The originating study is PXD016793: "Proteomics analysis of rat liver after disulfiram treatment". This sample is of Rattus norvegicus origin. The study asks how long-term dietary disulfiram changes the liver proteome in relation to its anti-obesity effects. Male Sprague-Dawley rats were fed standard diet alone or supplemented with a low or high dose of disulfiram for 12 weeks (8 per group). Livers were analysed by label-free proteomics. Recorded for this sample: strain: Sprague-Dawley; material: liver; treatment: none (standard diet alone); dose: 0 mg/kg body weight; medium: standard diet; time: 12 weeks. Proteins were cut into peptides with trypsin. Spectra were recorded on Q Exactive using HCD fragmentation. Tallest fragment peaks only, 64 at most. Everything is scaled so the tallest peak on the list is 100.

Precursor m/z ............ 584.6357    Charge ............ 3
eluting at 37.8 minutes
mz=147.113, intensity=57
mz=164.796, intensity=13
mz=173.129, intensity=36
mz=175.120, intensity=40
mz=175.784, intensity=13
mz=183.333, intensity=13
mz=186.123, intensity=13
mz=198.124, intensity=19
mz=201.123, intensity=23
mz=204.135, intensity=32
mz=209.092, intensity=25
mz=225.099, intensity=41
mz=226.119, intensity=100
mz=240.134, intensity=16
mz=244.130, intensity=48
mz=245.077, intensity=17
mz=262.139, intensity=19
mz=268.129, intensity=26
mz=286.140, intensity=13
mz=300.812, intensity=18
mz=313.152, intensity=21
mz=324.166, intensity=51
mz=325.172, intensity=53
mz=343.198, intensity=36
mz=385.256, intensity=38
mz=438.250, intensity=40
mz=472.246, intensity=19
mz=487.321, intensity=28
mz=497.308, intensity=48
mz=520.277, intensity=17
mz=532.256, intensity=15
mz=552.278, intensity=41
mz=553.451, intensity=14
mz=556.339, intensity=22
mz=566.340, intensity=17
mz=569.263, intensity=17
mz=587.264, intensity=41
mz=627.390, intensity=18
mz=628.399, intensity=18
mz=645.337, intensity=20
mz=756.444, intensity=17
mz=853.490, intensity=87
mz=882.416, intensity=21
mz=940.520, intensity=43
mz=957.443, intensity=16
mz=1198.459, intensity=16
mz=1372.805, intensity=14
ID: DKVEDPQSPENKPLR
Certainty: secure
Competing matches: none
Chemical formula: C74H122N22O27; Mass error: +0.2 ppm; Cleavages seen: 10 of 14; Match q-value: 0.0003; Observed mass: 1750.885 Da; Residues whose order the peaks leave open: D1-K2, P6-Q7, N11-K12, P13-L14
Marked peaks: {"b2-H2O": 226.119, "y7": 853.490, "b2": 244.130, "y8": 940.520, "b5": 587.264, "y1": 175.120, "y3": 385.256, "b3": 343.198, "int. PQS": 313.152, "b4": 472.246, "y5": 627.390, "y6": 756.444, "b5-H2O": 569.263}